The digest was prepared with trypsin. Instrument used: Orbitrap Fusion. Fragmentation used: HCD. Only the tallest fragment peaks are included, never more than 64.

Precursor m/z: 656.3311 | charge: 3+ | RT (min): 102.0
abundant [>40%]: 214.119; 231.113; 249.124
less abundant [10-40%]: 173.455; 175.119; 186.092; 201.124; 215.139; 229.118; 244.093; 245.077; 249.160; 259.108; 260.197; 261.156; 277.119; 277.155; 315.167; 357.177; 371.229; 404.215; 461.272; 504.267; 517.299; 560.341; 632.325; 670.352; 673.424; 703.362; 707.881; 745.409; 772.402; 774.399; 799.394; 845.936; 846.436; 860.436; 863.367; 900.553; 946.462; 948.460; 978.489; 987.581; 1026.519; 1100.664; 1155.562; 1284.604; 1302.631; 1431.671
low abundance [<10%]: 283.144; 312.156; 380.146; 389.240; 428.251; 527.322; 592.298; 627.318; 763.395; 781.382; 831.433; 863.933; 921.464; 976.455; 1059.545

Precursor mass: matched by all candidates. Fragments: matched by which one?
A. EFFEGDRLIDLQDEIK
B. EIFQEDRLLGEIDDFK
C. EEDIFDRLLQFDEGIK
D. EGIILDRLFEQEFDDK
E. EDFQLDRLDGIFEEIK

It is A, EFFEGDRLIDLQDEIK. Matching the b and y ions to the spectrum gives 10 for A, 0 for B, 1 for C, 0 for D and 4 for E.

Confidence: 99%
Peak identities: y2+ = 260.197; y3+ = 389.240; y4+ = 504.267; y5+ = 632.325; y6+ = 745.409; y7+ = 860.436; y12++ = 707.881; y13++ = 772.402; y14++ = 845.936; b2+ = 277.119; y3-H2O+ = 371.229; y13-H2O++ = 763.395; b2-H2O+ = 259.108; b7-H2O+ = 863.367; b8-H2O+ = 976.455; a2+ = 249.124; int(DLQ) = 357.177; y14++ 13C = 846.436